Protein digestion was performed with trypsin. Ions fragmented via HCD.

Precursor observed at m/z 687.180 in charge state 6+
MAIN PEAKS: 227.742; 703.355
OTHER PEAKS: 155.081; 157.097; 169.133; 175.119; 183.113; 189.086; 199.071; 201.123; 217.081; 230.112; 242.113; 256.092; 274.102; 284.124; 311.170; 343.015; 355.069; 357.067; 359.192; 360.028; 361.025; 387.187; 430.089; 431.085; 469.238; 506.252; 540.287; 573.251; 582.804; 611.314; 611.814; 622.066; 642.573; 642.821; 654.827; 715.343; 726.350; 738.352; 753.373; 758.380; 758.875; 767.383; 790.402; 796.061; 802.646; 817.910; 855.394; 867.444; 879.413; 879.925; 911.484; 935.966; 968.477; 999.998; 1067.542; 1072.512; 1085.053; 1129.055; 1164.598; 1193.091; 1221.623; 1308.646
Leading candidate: DTGLGEKPLPADATEQGHPSAAIQVTQPSGPVLEGEHVER
Match confidence: 99%
Modifications: none
Monoisotopic mass: 4117.0352 Da
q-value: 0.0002
Precursor neutral mass: 4117.036 Da
Stretches of unproven order: D1-T2, G5-E6, K7-L9, P10-A22, G35-E36, H37-E39
Fragment assignments:
* 175.119 = y1
* 540.287 = y4
* 726.350 = y6
* 855.394 = y7
* 968.477 = y8
* 1067.542 = y9
* 1164.598 = y10
* 582.804 = y10^2
* 1221.623 = y11
* 611.314 = y11^2
* 1308.646 = y12
* 654.827 = y12^2
* 703.355 = y13^2
* 469.238 = y13^3
* 767.383 = y14^2
* 817.910 = y15^2
* 867.444 = y16^2
* 217.081 = b2
* 274.102 = b3
* 387.187 = b4
* 573.251 = b6
* 911.484 = b9
* 1072.512 = b22^2
* 715.343 = b22^3
* 1129.055 = b23^2
* 1193.091 = b24^2
* 758.380 = y14-H2O^2
* 758.875 = y14-NH3^2
* 199.071 = b2-H2O
* 256.092 = b3-H2O
* 189.086 = a2
* 359.192 = a4
* 155.081 = internal GP
* 183.113 = internal VT-H2O
* 201.123 = internal VT
* 230.112 = internal TQ
* 242.113 = internal PSG
* 284.124 = internal PAD
* 611.814 = y11^2 13C